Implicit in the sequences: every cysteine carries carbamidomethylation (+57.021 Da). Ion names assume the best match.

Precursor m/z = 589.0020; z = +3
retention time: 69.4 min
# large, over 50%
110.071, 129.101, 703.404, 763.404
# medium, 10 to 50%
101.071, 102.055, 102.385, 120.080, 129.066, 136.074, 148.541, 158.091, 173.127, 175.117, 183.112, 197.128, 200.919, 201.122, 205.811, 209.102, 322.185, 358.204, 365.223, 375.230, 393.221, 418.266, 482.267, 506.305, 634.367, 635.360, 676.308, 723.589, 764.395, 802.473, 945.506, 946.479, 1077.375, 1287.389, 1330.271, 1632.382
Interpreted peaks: 175.117 (y1 +R); 375.230 (y3 +SL); 703.404 (y6 +LSQ); 802.473 (y7 +V); 322.185 (b3 +LAH); 393.221 (b4 +A); 506.305 (b5 +L); 634.367 (b7 +GA); 763.404 (b8 +E); 482.267 (b10(2+) +VT); 158.091 (y1-17); 358.204 (y3-17); 945.506 (b10-18); 129.066 (int GA); 173.127 (int VT-28); 183.112 (int VT-18); 201.122 (int VT); 209.102 (int AH); 101.071 (imm. Q); 102.055 (imm. E); 110.071 (imm. H)
Rank 1: LAHALGAEVTVLSQSLR (99%)
PTMs: none | Formula: C77H133N23O24 | Monoisotopic mass: 1763.9894 Da | Precursor error: -2.9 ppm | Source protein: alcohol dehydrogenase (NADP(+)) (SCO4945, Q9EWF1) | Position in protein: 193-209 | Taxon: Streptomyces coelicolor | Precursor neutral mass: 1763.984 Da

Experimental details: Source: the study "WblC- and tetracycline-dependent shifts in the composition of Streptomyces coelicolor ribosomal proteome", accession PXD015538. The sample was taken from Streptomyces coelicolor A3(2). YEME cultures treated with 0.25 µg/ml tetracycline for 2 h; 70S ribosomes purified by sucrose gradient, urea denatured, reduced, alkylated, trypsin digested, C18 cleaned; nanoLC C18 100 min gradient, Q Exactive HCD, label-free quantification in MaxQuant. Conditions of this sample: strain: A3(2); material: 70S ribosome fraction; genotype: wild type; treatment: untreated. Proteins were subjected to digestion with trypsin. Which instrument and fragmentation? Q Exactive and HCD.